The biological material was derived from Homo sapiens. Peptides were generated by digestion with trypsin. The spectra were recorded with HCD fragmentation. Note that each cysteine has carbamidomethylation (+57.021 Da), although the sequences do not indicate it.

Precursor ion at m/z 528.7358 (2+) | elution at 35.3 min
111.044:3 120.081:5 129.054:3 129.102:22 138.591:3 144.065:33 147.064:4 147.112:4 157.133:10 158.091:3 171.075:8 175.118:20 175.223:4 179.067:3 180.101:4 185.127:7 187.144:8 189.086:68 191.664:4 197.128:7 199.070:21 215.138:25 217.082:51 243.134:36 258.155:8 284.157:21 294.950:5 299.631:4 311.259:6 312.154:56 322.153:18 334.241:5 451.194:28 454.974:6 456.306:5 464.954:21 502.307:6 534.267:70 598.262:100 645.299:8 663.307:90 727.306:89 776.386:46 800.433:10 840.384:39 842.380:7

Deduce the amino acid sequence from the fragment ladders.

The uncharged mass of the precursor at m/z 528.7358 (2+) is 1055.457 Da.

Reading from the C-terminal end, the y series starts at water plus a proton (19.018):
y1 175.118: +156.100 = R
y2 322.153: +147.035 = M(+15.99)
y3 451.194: +129.041 = E
y4 598.262: +147.068 = F
y5 727.306: +129.044 = E
y6 840.384: +113.078 = L/I
Final y -> MH+: 216.08 = possibly D + T, or E + S

These singly charged ions give only part of the sequence: (216.08 Da)LEFEM[+15.9949]R. I and L are not distinguished.

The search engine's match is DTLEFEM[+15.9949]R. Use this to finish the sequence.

DT accounts for the 216.08 gap (calc. 216.075).
The peptide's calculated mass is 1055.459 Da.

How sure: almost certain, 99%
Peak labels:
m/z 120.081: imm(F)
m/z 158.091: y(1)-NH3
m/z 175.118: y(1)
m/z 187.144: internal-TL-CO
m/z 189.086: a(2)
m/z 197.128: internal-TL-H2O
m/z 199.070: b(2)-H2O
m/z 215.138: internal-TL
m/z 217.082: b(2)
m/z 243.134: internal-LE
m/z 258.155: y(2)-CH4SO
m/z 299.631: y(4)(2+)
m/z 312.154: b(3)-H2O
m/z 322.153: y(2)
m/z 451.194: y(3)
m/z 534.267: y(4)-CH4SO
m/z 598.262: y(4)
m/z 663.307: y(5)-CH4SO
m/z 727.306: y(5)
m/z 776.386: y(6)-CH4SO
m/z 840.384: y(6)